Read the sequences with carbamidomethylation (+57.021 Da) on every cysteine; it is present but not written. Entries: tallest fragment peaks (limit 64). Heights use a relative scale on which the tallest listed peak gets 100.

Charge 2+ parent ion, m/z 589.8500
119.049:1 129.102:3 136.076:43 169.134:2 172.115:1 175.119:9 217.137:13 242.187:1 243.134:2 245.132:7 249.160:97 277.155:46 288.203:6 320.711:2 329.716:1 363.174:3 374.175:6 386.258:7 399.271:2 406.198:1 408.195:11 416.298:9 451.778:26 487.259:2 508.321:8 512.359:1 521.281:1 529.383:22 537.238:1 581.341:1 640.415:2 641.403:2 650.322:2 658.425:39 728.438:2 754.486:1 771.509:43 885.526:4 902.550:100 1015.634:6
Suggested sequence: YIMLEIKLR
How sure: highly likely
PTMs: none
Calculated mass: 1177.6893 Da
Precursor error: -3.3 ppm
Protein: Rho GTPase-activating protein 22 (ARHGAP22, Q7Z5H3)
Organism: Homo sapiens
Precursor neutral mass: 1177.685 Da
Residues whose order the peaks leave open: none
Peak assignments: 136.076 [immonium Y] | 175.119 [y1] | 217.137 [internal IM-CO] | 242.187 [internal IK] | 243.134 [internal LE] | 245.132 [internal IM] | 249.160 [a2] | 277.155 [b2] | 288.203 [y2] | 320.711 [y5-H2O++] | 329.716 [y5++] | 374.175 [internal MLE] | 386.258 [y6++] | 399.271 [y3-NH3] | 408.195 [b3] | 416.298 [y3] | 451.778 [y7++] | 487.259 [internal IMLE] | 508.321 [y8++] | 512.359 [y4-NH3] | 521.281 [b4] | 529.383 [y4] | 581.341 [prec-NH3++] | 640.415 [y5-H2O] | 641.403 [y5-NH3] | 650.322 [b5] | 658.425 [y5] | 754.486 [y6-NH3] | 771.509 [y6] | 885.526 [y7-NH3] | 902.550 [y7] | 1015.634 [y8]

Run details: Sample species: Homo sapiens. The digestion used trypsin. Fragmentation was done with HCD.